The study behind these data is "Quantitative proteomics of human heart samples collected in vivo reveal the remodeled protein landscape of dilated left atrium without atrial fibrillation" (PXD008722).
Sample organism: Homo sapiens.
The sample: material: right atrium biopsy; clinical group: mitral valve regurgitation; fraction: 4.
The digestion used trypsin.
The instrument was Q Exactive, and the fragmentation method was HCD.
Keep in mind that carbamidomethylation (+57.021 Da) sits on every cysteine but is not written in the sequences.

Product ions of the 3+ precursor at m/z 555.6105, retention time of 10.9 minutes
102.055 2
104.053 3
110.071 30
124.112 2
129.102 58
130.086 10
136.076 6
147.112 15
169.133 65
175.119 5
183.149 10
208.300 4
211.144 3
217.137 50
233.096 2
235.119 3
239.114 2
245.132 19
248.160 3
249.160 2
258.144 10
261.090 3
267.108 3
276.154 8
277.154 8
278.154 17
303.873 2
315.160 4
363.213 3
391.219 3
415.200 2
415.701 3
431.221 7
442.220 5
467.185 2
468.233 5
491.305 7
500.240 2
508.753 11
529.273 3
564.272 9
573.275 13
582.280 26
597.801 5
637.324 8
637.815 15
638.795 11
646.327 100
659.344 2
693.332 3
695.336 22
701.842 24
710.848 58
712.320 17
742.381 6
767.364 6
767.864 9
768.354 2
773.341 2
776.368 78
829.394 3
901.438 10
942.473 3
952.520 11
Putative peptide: LMEPHRPERQDEK
Estimated probability: 99%
Formula: C69H113N23O23S | Mass error: -0.2 ppm | Intensity explained: 65% | Bonds covered: 9 of 12 | From protein: Protein phosphatase 1F (PPM1F, P49593) | Protein positions: 288-300 | Protein's organism: Homo sapiens | Precursor neutral mass: 1663.810 Da | Order taken from the database: E8-D11
Ion assignments: 102.055 immonium E | 104.053 immonium M | 110.071 immonium H | 129.102 y1-H2O | 130.086 y1-NH3 | 147.112 y1 | 217.137 a2 | 233.096 ME-CO internal | 235.119 PH internal | 245.132 b2 | 258.144 y2-H2O | 261.090 ME internal | 276.154 y2 | 391.219 PHR internal | 431.221 b7(2+) | 442.220 y7-H2O(2+) | 529.273 y8(2+) | 597.801 y9(2+) | 637.324 y10-H2O(2+) | 646.327 y10(2+) | 695.336 b11(2+) | 701.842 y11-H2O(2+) | 710.848 y11(2+) | 767.364 y12-H2O(2+) | 767.864 y12-H2O(2+) iso1 | 776.368 y12(2+) | 901.438 y7